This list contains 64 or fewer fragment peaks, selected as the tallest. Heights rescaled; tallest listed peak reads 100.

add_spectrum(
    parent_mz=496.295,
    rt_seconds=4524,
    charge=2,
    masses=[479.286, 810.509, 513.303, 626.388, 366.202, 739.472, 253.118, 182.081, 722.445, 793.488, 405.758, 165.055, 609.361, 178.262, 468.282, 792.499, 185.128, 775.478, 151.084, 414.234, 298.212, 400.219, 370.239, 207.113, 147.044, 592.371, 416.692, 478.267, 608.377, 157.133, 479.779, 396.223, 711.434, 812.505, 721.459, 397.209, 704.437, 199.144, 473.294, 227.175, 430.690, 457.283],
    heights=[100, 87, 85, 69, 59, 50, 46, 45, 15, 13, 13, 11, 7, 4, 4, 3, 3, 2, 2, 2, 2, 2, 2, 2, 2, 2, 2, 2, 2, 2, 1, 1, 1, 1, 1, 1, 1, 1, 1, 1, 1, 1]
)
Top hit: VVSNILLAY (0.99)
Modified residues: none | Explained intensity: 91% | Bond coverage: 6 of 8 | Precursor neutral mass: 990.575 Da
Fragment ions: 157.133 internal LA-CO, 182.081 y1, 185.128 internal LA, 199.144 b2, 227.175 internal IL, 253.118 y2, 298.212 internal LLA, 366.202 y3, 400.219 b4, 414.234 internal VSNI, 479.286 y4, 513.303 b5, 592.371 y5, 608.377 b6-H2O, 609.361 b6-NH3, 626.388 b6, 721.459 b7-H2O, 722.445 b7-NH3, 739.472 b7, 792.499 b8-H2O, 793.488 b8-NH3, 810.509 b8

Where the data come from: Sample from Homo sapiens. Digestion: none; peptides measured without protease treatment. Acquisition details: instrument Orbitrap Fusion Lumos, fragmentation CID.